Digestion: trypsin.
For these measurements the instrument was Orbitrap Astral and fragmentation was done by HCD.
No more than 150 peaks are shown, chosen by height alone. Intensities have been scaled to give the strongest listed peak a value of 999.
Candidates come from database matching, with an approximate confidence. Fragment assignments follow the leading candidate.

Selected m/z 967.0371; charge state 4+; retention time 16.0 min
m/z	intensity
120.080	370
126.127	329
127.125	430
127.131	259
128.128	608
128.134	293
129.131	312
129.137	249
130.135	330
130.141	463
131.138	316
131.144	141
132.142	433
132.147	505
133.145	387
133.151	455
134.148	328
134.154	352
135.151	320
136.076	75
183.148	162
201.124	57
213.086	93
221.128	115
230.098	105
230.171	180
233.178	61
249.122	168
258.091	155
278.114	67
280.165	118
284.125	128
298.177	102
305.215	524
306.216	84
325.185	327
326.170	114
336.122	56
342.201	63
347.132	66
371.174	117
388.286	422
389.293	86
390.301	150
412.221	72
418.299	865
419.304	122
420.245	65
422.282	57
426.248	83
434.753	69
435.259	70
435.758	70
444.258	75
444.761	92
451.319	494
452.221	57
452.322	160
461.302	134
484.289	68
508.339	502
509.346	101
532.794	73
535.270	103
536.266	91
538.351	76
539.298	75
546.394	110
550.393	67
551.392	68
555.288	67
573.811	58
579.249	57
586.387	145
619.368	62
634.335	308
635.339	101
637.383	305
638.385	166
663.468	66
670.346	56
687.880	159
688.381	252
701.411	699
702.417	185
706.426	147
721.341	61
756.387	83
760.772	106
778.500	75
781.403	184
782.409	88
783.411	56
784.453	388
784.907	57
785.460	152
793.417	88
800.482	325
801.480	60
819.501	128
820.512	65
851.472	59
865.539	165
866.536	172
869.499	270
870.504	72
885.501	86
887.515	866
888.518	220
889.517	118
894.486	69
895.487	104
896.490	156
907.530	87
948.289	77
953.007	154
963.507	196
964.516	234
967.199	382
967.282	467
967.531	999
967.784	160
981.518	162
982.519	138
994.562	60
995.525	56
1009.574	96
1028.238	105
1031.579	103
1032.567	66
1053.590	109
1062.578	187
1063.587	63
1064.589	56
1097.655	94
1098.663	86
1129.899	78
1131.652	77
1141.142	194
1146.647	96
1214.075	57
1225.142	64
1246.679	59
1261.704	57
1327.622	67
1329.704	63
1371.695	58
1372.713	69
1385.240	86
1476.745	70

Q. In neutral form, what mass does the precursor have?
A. Computed: 3864.119 Da. Method: (m/z − 1.00728) × 4.

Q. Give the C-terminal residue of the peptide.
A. Lysine, symbol K.

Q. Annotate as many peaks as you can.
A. 451.32 -> y1 +K(tmtpro) | 508.34 -> y2 +G | 637.38 -> y3 +E | 784.45 -> y4 +F | 885.50 -> y5 +T | 1032.57 -> y6 +F | 793.42 -> y11++ | 1009.57 -> y12++ +K(tmtpro) | 418.30 -> b1 +(tmtpro)-L | 586.39 -> b3 +PA | 701.41 -> b4 +D | 800.48 -> b5 +V | 887.52 -> b6 +S | 1097.66 -> b8 +PI | 1246.68 -> b17++ | 619.37 -> y3-H2O | 784.91 -> y11-NH3++ | 869.50 -> b6-H2O | 1131.65 -> b15-H2O++ | 390.30 -> a1 | 280.17 -> int. SPI-H2O | 284.13 -> int. PAD | 298.18 -> int. SPI | 325.19 -> int. PIN | 326.17 -> int. PDL | 342.20 -> int. DLL | 412.22 -> int. SPIN | 706.43 -> int. C(cam)LK(tmtpro) | 819.50 -> int. LC(cam)LK(tmtpro) | 120.08 -> imm. F | 136.08 -> imm. Y | 305.22 -> intact tag | 126.13 -> reporter | 127.13 -> reporter | 127.13 -> reporter | 128.13 -> reporter | 128.13 -> reporter | 129.13 -> reporter | 129.14 -> reporter | 130.14 -> reporter | 130.14 -> reporter | 131.14 -> reporter | 131.14 -> reporter | 132.14 -> reporter | 132.15 -> reporter | 133.15 -> reporter | 133.15 -> reporter | 134.15 -> reporter | 134.15 -> reporter | 135.15 -> reporter | 306.22 -> intact tag 13C | 419.30 -> b1 13C | 452.32 -> y1 13C | 509.35 -> y2 13C | 638.39 -> y3 13C | 702.42 -> b4 13C | 785.46 -> y4 13C | 801.48 -> b5 13C | 870.50 -> b6-H2O 13C | 888.52 -> b6 13C | 889.52 -> b6 13C2 | 1098.66 -> b8 13C

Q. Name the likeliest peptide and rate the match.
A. (tmtpro)-LPADVSPINYSLC(cam)LK(tmtpro)PDLLDFTFEGK(tmtpro) 0.99

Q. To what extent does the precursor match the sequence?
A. Theoretical m/z 967.0374; mass error -0.3 ppm.

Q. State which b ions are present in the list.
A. b1, b3, b4, b5, b6, b8 and b17.